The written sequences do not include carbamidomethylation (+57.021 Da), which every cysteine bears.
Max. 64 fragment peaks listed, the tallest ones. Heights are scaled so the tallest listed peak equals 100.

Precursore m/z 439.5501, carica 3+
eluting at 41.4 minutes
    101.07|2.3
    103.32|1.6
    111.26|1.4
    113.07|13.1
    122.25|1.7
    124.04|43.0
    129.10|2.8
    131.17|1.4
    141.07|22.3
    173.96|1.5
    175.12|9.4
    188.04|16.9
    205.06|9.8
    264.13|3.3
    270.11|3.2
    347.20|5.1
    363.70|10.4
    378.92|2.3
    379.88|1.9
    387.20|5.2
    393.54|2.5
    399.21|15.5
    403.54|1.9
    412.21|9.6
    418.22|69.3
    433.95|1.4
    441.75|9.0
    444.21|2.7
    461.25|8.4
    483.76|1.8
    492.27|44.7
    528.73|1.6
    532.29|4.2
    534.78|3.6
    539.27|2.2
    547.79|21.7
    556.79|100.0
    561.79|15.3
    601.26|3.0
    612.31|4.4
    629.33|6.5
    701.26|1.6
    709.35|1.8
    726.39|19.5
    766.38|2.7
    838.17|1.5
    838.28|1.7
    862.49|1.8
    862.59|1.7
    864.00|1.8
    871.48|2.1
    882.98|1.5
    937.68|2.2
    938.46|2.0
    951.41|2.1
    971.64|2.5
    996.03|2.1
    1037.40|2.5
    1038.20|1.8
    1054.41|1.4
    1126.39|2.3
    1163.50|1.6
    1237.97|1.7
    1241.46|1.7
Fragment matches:
175.12	y_1 +R
347.20	y_3 +TA
461.25	y_4 +N
532.29	y_5 +A
629.33	y_6 +P
726.39	y_7 +P
363.70	y_7++
441.75	y_8++ +R
492.27	y_9++ +T
556.79	y_10++ +E
205.06	b_2 +GM[Oxidation]
612.31	y_6-NH3
483.76	y_9-NH3++
547.79	y_10-H2O++
141.07	b_2-CH4SO
270.11	b_3-CH4SO
418.22	p-CH4SO+++
387.20	internal-ETR
Best hit: GM[Oxidation]ETRPPANTAR 0.99
Modifications: oxidation on M2
Elemental formula: C52H89N19O19S
Precursor mass error: -1.4 ppm
Observed mass: 1315.628 Da

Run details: The sample derives from Homo sapiens. Proteins were digested with trypsin. Peptide fragmentation: HCD.